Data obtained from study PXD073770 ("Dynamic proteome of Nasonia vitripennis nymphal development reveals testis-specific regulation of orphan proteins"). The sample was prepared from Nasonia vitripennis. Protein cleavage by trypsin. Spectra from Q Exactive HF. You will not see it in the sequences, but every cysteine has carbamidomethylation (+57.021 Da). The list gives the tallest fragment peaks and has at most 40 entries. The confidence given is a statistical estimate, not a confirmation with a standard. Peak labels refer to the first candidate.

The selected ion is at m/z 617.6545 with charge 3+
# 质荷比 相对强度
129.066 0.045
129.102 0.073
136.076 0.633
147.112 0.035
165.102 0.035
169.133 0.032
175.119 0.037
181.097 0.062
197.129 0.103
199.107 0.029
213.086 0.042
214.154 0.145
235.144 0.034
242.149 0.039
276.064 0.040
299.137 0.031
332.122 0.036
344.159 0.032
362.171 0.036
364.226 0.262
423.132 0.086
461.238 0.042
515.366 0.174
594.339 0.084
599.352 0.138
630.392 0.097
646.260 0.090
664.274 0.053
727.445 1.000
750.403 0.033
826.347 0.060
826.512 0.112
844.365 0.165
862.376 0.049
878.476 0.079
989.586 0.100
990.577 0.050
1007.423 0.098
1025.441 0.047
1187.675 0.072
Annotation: 147.11 y1+ | 515.37 y4+ | 630.39 y5+ | 727.45 y6+ | 364.23 y6++ | 826.51 y7+ | 1187.68 y10+ | 594.34 y10++ | 242.15 b2+ | 664.27 b5+ | 862.38 b7+ | 1025.44 b8+ | 129.10 y1-H2O+ | 646.26 b5-H2O+ | 844.37 b7-H2O+ | 1007.42 b8-H2O+ | 214.15 a2+ | 169.13 int. VP-CO | 181.10 int. PT-H2O | 197.13 int. VP | 199.11 int. PT | 213.09 int. DP | 276.06 int. CD | 344.16 int. PTY-H2O | 362.17 int. PTY | 423.13 int. FCD | 461.24 int. PTYV | 136.08 imm(Y)
Candidate: QIFCDPTYVPDLVRK
Posterior probability: 0.99
Modified residues: only the fixed ones
Chemical formula: C84H131N21O24S
Calculated mass: 1849.9397 Da
Share of listed intensity explained: 85%
Backbone bonds with an ion: 8 of 14